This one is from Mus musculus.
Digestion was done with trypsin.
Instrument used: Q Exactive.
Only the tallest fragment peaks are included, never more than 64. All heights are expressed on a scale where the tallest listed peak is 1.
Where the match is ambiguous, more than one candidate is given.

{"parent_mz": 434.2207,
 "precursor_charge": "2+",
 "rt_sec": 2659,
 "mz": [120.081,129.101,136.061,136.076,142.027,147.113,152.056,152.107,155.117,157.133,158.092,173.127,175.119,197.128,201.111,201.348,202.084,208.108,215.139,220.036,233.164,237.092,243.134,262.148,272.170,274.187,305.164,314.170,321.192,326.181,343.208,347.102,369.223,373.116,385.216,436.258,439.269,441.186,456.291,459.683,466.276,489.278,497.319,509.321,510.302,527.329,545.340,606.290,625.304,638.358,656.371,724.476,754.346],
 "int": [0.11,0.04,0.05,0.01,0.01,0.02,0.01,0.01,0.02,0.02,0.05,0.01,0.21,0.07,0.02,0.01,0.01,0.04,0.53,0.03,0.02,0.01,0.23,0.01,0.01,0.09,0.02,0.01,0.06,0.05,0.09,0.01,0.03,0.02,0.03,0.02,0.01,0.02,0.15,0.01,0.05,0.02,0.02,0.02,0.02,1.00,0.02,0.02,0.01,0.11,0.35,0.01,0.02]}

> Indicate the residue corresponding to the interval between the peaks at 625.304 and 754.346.
The separation is 129.042, consistent with glutamate (E) at residue mass 129.043.

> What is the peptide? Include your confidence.
LEALS(ph)VR
How sure: confident, 99%

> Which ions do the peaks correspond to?
158.092 -> y1-NH3, 175.119 -> y1, 215.139 -> a2, 243.134 -> b2, 274.187 -> y2, 314.170 -> b3, 343.208 -> y3-H3PO4, 441.186 -> y3, 456.291 -> y4-H3PO4, 527.329 -> y5-H3PO4, 625.304 -> y5, 656.371 -> y6-H3PO4, 754.346 -> y6